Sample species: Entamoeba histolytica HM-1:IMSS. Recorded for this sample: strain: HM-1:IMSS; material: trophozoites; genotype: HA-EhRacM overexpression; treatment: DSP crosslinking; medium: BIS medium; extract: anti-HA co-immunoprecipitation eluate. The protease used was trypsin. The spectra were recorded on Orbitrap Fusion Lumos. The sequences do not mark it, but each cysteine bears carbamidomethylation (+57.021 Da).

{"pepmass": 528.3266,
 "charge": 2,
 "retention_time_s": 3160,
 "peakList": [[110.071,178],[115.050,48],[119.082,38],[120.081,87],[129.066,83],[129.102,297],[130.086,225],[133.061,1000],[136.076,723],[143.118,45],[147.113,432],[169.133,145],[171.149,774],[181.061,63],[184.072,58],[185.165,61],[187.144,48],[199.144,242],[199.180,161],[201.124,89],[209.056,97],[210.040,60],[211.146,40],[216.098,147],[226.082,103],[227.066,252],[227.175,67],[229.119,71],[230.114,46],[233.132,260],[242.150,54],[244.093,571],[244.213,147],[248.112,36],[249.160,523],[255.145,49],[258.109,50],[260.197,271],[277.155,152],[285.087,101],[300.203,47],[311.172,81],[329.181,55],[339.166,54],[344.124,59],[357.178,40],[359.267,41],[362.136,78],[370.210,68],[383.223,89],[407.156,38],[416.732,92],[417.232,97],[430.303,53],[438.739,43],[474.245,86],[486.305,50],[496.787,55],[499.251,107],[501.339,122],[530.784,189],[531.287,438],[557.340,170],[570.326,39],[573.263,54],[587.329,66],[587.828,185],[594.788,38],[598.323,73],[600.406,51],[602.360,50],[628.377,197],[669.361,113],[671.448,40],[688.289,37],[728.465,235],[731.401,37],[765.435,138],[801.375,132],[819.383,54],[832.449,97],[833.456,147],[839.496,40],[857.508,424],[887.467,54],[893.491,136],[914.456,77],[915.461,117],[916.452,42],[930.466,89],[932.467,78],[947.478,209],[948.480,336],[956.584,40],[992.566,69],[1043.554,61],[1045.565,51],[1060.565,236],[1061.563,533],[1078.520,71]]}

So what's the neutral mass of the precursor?
It comes to 1054.639 Da, via (m/z − 1.00728) × 2.

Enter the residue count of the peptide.
Length: 11 residues.

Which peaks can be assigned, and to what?
a2 at 171.149, y1 at 147.113, y9 at 857.508, y1-18 at 129.102, y2 at 260.197, b2 at 199.144, y8 at 728.465, y1-17 at 130.086, y5 at 501.339, int. AVA at 242.150, y4 at 430.303, y6 at 600.406, int. EGA at 258.109, y3 at 359.267, y9-18 at 839.496, int. VEGA at 357.178, y7 at 671.448, y10 at 956.584

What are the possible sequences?
VVEGAVAAVIK
Probability: 0.99

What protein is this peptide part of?
Ras guanine nucleotide exchange factor, putative (EHI_143100, C4MAJ3), residues 448 to 458.

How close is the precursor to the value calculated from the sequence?
0.0 ppm, based on a calculated m/z of 528.3266.

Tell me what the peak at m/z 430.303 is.
m/z 430.303 = y4; the last 4 residues (AVIK), charge 1+.